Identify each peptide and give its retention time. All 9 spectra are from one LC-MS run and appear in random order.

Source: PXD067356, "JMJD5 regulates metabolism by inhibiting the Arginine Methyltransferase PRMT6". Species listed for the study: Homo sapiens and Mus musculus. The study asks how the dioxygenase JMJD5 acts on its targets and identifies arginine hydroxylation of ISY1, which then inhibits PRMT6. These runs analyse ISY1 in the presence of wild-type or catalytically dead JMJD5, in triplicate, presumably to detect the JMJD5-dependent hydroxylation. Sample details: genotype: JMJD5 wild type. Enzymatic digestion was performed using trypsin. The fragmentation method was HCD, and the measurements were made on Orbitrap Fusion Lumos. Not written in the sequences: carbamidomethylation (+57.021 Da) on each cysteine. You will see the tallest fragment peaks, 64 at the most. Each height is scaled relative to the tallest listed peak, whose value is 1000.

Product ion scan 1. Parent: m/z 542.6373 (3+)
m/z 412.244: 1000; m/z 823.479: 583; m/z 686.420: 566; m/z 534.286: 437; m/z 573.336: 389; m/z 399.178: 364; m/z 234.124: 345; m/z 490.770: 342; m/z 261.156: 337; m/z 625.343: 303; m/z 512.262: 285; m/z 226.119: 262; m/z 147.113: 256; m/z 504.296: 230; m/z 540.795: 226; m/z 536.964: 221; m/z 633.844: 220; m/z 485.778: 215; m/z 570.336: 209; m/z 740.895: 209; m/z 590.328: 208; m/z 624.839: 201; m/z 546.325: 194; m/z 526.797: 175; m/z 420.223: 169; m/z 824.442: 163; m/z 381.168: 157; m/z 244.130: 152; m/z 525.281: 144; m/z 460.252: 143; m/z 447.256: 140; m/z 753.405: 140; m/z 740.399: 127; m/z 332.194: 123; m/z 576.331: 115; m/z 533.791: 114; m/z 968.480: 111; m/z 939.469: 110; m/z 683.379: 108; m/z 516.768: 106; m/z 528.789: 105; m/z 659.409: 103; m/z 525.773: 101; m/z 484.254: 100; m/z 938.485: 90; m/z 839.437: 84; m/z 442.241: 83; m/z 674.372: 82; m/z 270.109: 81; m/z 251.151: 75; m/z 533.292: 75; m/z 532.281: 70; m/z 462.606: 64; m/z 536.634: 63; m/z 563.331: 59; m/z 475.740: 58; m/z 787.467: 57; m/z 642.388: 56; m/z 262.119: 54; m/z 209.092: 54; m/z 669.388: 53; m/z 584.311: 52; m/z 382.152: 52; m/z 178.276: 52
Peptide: DGRLKPGDQLVSVNK
How sure: 0.99
Alternatives: none found
Assignments: y2 (261.156), b12-H2O^2 iso1 (625.343), y1 (147.113), y14^3 (504.296), b10^2 (540.795), precursor-NH3^3 (536.964), b12^2 (633.844), b5 (570.336), b14^2 iso1 (740.895), b11^2 (590.328), b12-H2O^2 (624.839), y5 (546.325), b8^2 (420.223), y2-NH3 (244.130), y4 (447.256), b14^2 (740.399), b13^2 (683.379), y10^2 (528.789), y6 (659.409), b9^2 (484.254), b8 (839.437), b4 (442.241), b13-H2O^2 (674.372), internal PGD (270.109), b10-NH3^2 (532.281), precursor-H2O^3 (536.634), b9-NH3^2 (475.740), y7 (787.467), y6-NH3 (642.388)
RT (min): 26.5

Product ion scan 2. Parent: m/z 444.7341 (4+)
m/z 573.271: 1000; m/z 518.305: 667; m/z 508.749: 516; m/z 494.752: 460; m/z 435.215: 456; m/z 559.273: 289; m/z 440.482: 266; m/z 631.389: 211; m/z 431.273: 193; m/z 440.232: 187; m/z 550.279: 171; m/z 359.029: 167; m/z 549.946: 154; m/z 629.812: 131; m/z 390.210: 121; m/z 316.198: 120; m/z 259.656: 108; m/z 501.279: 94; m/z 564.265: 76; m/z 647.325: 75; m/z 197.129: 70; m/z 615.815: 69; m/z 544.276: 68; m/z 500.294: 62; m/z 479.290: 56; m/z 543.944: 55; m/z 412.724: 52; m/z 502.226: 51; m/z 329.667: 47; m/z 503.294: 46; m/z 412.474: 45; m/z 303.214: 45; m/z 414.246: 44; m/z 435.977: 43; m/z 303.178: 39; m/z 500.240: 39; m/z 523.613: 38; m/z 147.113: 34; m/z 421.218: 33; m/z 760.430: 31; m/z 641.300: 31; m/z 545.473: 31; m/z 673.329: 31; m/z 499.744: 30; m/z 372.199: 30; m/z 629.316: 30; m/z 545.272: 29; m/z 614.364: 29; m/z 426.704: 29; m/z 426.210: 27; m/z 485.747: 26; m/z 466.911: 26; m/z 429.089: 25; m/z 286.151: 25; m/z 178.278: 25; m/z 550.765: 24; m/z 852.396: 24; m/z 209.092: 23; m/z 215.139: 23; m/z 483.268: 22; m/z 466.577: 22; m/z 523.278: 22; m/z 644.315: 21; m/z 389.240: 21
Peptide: ERTDRPNFELSQRK
How sure: 0.99
Alternatives: none found
Assignments: b9^2 (573.271), y4 (518.305), b8^2 (508.749), b7^2 (435.215), precursor-NH3^4 (440.482), y5 (631.389), y3 (431.273), precursor-H2O^4 (440.232), b10^2 (629.812), y5^2 (316.198), y4^2 (259.656), y4-NH3 (501.279), b9-H2O^2 (564.265), b13^3 iso1 (544.276), y4-H2O (500.294), b13^3 (543.944), y13^4 iso1 (412.724), b4 (502.226), b5^2 (329.667), y13^4 (412.474), y2 (303.214), y3-NH3 (414.246), b8-NH3^2 (500.240), y1 (147.113), y6 (760.430), b5-NH3 (641.300), b11^2 (673.329), b8-H2O^2 (499.744), internal SQR (372.199), y5-NH3 (614.364), b7-NH3^2 (426.704), b7-H2O^2 (426.210), b2 (286.151), b7-NH3 (852.396)
RT (min): 22.3

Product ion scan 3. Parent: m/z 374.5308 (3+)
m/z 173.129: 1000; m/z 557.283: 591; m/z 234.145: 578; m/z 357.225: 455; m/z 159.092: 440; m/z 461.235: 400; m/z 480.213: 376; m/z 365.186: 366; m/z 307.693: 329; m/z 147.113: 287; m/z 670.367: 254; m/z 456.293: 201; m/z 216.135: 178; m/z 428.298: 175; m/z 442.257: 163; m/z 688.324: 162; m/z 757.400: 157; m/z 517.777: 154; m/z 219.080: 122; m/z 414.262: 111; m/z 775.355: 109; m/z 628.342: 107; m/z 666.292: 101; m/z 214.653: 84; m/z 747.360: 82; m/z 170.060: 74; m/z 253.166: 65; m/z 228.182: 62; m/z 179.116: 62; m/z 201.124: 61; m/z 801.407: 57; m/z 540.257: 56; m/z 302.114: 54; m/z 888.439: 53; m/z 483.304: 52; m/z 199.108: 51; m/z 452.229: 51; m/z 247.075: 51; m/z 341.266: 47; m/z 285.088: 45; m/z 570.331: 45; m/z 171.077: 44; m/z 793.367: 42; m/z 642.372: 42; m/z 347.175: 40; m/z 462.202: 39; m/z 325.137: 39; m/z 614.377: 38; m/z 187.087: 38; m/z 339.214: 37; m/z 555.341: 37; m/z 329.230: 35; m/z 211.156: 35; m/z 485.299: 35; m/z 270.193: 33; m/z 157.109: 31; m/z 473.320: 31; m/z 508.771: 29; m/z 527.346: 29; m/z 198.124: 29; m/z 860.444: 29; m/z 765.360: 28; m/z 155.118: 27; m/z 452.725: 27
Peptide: SIRVWDMSK
How sure: 0.99
Alternatives: none found
Assignments: a2 (173.129), internal RVWD (557.283), y2 (234.145), b3 (357.225), imm. W (159.092), y7^2 (461.235), y4 (480.213), y3 (365.186), y1 (147.113), b4 (456.293), y2-H2O (216.135), a4 (428.298), internal RVW (442.257), b6 (757.400), y8^2 (517.777), internal MS (219.080), y5 (666.292), b3^2 (179.116), b2 (201.124), internal WD (302.114), b7 (888.439), y7-H2O^2 (452.229), internal DM (247.075), b5 (642.372), y3-H2O (347.175), y4-H2O (462.202), y5-NH3^2 (325.137), a5 (614.377), b3-H2O (339.214), internal IRVW (555.341), a3 (329.230), internal IR (270.193), y8-H2O^2 (508.771), a7 (860.444), y6 (765.360), y7-NH3^2 (452.725)
RT (min): 30.9

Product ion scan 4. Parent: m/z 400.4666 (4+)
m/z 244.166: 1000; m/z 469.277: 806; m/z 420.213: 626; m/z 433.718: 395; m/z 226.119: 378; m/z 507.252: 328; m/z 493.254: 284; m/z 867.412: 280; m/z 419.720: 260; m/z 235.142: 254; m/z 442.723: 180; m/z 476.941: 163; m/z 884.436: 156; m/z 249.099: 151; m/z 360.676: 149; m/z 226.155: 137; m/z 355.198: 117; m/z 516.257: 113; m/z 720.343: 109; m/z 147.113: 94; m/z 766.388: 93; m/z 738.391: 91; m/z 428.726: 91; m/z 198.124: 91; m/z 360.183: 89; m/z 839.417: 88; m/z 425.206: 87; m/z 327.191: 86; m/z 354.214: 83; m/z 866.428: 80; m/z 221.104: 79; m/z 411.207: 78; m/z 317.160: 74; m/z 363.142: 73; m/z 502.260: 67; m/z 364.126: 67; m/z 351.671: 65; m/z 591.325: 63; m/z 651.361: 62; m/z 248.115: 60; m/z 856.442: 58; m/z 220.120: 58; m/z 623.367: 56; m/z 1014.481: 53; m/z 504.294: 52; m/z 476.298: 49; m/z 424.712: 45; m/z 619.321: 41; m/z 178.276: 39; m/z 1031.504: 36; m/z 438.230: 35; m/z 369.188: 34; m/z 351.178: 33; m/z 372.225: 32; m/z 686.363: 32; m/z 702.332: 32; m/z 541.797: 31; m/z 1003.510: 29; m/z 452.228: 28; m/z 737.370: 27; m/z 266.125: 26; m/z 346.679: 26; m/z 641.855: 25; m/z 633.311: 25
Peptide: QHDIRSFFVPQPK
How sure: 0.99
Alternatives: none found
Assignments: y2 (244.166), y4 (469.277), b7-H2O^2 (433.718), internal PQ (226.119), b8-H2O^2 (507.252), b7-NH3 (867.412), y4^2 (235.142), b7^2 (442.723), b7 (884.436), b2-NH3 (249.099), b6-NH3^2 (360.676), y2-H2O (226.155), y3-NH3 (355.198), b8^2 (516.257), b6-NH3 (720.343), y1 (147.113), internal PQ-CO (198.124), b6-H2O^2 (360.183), y3-H2O (354.214), b7-H2O (866.428), b5-NH3^2 (317.160), b3-H2O (363.142), b3-NH3 (364.126), b2-H2O (248.115), a7 (856.442), b8-NH3 (1014.481), internal IRSF (504.294), b8 (1031.504), b6^2 (369.188), y3 (372.225), a8 (1003.510), b6 (737.370), b2 (266.125), b5-NH3 (633.311)
RT (min): 34.6

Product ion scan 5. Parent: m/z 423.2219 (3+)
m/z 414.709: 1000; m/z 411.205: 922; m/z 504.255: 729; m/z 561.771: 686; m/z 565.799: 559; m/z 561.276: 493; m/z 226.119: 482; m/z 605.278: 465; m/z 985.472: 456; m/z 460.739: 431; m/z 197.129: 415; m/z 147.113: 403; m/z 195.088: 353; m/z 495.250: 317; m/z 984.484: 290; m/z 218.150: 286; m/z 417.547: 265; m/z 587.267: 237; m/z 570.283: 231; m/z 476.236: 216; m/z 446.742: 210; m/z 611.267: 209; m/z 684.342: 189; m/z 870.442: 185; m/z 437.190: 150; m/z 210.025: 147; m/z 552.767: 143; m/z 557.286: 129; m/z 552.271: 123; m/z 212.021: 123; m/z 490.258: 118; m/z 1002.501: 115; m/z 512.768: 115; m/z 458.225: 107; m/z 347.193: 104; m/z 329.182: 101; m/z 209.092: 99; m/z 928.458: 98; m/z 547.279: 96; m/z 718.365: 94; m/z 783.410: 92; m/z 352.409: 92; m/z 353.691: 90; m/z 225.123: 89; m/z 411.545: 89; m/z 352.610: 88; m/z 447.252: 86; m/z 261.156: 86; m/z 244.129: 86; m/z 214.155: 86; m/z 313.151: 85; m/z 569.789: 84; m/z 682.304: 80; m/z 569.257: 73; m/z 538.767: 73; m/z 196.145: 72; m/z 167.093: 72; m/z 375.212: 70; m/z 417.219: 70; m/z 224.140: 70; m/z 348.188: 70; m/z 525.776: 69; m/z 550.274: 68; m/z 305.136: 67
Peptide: HGQNIRDVSNK
How sure: 0.99
Alternatives: none found
Assignments: b7^2 (411.205), b9^2 (504.255), y10^2 (565.799), b10^2 (561.276), b8^2 (460.739), y1 (147.113), b2 (195.088), b9-H2O^2 (495.250), precursor-NH3^3 (417.547), b4 (437.190), b10-NH3^2 (552.767), y10-NH3^2 (557.286), b10-H2O^2 (552.271), b6^2 (353.691), y4 (447.252), y2 (261.156), y2-NH3 (244.129), a2 (167.093), precursor-H2O^3 (417.219), y3 (348.188), b5 (550.274), b3-H2O (305.136)
RT (min): 8.7

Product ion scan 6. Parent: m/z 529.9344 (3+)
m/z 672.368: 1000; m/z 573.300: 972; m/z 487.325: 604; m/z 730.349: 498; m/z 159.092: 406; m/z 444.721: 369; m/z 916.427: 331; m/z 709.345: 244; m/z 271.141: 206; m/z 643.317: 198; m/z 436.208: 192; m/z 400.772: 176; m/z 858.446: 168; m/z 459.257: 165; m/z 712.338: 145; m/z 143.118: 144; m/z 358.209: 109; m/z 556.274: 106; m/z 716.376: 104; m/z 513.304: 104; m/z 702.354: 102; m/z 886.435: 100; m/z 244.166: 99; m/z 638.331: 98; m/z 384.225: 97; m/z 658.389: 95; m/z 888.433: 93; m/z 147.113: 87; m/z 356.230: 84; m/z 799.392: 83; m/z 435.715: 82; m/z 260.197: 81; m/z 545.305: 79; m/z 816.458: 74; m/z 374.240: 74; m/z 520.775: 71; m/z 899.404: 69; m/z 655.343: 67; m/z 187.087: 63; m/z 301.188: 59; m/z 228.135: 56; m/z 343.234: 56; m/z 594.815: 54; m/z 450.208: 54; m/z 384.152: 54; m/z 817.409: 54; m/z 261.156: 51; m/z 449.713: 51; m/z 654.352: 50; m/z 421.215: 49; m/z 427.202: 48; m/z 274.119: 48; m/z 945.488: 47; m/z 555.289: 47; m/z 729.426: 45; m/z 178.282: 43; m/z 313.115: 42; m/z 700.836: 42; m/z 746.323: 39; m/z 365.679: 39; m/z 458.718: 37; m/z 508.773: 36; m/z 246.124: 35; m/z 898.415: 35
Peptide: GLDRSNSWVNTGGPK
How sure: 0.99
Alternatives: none found
Assignments: y7 (672.368), y6 (573.300), b7 (730.349), imm. W (159.092), b8 (916.427), y13^2 (709.345), b6 (643.317), y8 (858.446), y5 (459.257), b7-H2O (712.338), a2 (143.118), y4 (358.209), y6-NH3 (556.274), a7 (702.354), y2 (244.166), a8 (888.433), y1 (147.113), b8-NH3 (899.404), y7-NH3 (655.343), y3 (301.188), b8-NH3^2 (450.208), b8-H2O^2 (449.713), y7-H2O (654.352), y8-NH3^2 (421.215), internal SW (274.119), y9 (945.488), y6-H2O (555.289), y13-NH3^2 (700.836), b7^2 (365.679), b8^2 (458.718), internal SW-CO (246.124), b8-H2O (898.415)
RT (min): 26.7

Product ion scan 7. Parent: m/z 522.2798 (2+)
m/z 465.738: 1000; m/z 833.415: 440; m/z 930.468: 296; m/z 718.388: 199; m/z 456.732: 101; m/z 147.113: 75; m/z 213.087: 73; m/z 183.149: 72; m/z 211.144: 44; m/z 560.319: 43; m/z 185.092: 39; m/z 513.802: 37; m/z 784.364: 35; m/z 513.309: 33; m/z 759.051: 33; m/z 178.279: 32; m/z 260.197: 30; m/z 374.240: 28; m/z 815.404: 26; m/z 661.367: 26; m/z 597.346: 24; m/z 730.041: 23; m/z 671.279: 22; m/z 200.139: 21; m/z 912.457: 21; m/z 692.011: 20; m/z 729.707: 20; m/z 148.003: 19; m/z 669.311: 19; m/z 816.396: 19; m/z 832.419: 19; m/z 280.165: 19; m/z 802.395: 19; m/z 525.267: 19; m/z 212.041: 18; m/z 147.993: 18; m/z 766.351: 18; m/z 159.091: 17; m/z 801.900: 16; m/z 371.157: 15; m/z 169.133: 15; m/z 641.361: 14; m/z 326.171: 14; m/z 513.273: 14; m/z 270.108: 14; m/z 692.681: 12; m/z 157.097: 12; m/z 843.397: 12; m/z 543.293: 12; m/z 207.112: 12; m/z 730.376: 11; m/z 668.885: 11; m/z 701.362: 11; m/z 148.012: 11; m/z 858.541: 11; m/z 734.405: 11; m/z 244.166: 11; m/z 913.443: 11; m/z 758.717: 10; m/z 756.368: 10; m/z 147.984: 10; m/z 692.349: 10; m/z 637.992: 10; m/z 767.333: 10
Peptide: LPDGTWNLK
How sure: 0.99
Alternatives: none found
Assignments: y8^2 (465.738), y7 (833.415), y8 (930.468), y6 (718.388), y8-H2O^2 (456.732), y1 (147.113), internal PD (213.087), a2 (183.149), b2 (211.144), y4 (560.319), internal PD-CO (185.092), b7 (784.364), y2 (260.197), y3 (374.240), y7-H2O (815.404), y5 (661.367), internal PDGTWN (671.279), y8-H2O (912.457), y7-NH3 (816.396), b7-H2O (766.351), imm. W (159.091), internal PDGT (371.157), b3 (326.171), precursor-H2O^2 (513.273), internal PDG (270.108), y4-NH3 (543.293), y6-NH3 (701.362), y8-NH3 (913.443), a7 (756.368), b7-NH3 (767.333)
RT (min): 34.1

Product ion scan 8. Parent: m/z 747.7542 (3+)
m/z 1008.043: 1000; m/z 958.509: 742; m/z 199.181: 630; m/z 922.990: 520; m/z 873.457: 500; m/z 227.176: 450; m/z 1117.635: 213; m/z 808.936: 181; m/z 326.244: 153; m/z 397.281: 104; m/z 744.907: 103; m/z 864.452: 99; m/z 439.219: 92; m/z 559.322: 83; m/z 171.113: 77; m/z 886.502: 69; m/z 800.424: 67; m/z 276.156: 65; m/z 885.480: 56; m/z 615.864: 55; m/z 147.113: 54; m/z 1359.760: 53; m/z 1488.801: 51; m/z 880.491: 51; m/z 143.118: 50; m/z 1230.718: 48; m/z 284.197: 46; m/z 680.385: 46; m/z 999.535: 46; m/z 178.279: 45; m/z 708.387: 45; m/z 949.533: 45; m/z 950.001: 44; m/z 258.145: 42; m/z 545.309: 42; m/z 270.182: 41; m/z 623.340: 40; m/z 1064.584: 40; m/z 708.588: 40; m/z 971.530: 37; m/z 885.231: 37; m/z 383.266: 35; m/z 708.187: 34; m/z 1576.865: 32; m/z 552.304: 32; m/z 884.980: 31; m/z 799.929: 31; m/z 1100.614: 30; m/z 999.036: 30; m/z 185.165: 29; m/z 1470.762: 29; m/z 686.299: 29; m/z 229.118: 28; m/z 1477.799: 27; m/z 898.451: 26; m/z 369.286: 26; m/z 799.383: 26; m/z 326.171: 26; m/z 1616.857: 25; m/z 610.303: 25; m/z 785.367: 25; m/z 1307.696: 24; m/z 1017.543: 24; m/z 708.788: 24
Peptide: LIVAVEQEEIPRLQALYEK
How sure: 0.99
Alternatives: none found
Assignments: y17^2 (1008.043), y16^2 (958.509), a2 (199.181), y15^2 (922.990), y14^2 (873.457), b2 (227.176), y9 (1117.635), y13^2 (808.936), b3 (326.244), b4 (397.281), y12^2 (744.907), y14-H2O^2 (864.452), y3 (439.219), y9^2 (559.322), internal VA (171.113), y13-NH3^2 (800.424), y2 (276.156), y10^2 (615.864), y1 (147.113), y11 (1359.760), y12 (1488.801), internal VA-CO (143.118), y10 (1230.718), internal IVA (284.197), y11^2 (680.385), y17-NH3^2 (999.535), y16-NH3^2 (950.001), y2-H2O (258.145), internal VAV (270.182), y5 (623.340), y18^2 (1064.584), internal IVAV (383.266), y4 (552.304), y13-H2O^2 (799.929), y9-NH3 (1100.614), y17-H2O^2 (999.036), internal VE (229.118), a4 (369.286), y13 (1616.857)
RT (min): 45.1

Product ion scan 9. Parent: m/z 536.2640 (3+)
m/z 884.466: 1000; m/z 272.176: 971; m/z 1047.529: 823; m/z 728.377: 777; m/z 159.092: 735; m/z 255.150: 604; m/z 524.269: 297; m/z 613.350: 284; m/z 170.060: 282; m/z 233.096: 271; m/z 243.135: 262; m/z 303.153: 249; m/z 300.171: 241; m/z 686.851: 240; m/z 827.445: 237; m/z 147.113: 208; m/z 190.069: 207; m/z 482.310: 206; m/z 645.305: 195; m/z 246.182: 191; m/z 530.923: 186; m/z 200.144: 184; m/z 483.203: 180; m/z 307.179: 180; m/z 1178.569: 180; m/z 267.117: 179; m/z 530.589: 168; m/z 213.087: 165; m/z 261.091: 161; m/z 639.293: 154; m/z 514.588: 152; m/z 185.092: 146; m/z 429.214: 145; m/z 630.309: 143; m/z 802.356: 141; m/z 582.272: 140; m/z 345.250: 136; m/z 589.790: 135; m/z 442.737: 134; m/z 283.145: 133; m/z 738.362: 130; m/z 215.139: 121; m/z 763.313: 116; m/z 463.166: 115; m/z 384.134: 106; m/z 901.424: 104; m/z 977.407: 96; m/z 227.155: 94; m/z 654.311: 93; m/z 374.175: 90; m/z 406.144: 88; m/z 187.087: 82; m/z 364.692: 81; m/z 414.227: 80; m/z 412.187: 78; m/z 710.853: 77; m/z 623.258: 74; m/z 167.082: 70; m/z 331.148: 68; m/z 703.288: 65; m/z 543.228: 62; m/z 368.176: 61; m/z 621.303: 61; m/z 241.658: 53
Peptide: WLEMYGVDMHVVK
How sure: 0.99
Alternatives: none found
Assignments: y8 (884.466), a2 (272.176), y9 (1047.529), y6 (728.377), imm. W (159.092), y9^2 (524.269), y5 (613.350), internal EM-CO (233.096), internal LE (243.135), b2 (300.171), y7 (827.445), y1 (147.113), y4 (482.310), y11-H2O^2 (645.305), y2 (246.182), precursor-NH3^3 iso1 (530.923), internal VDMH (483.203), y5^2 (307.179), y10 (1178.569), precursor-NH3^3 (530.589), internal EM (261.091), b3 (429.214), y3 (345.250), y10^2 (589.790), y8^2 (442.737), internal LE-CO (215.139), internal DMH (384.134), y11^2 (654.311), internal LEM (374.175), y6^2 (364.692), y7^2 (414.227), y12^2 (710.853), internal MHV (368.176), y4^2 (241.658)
RT (min): 42.8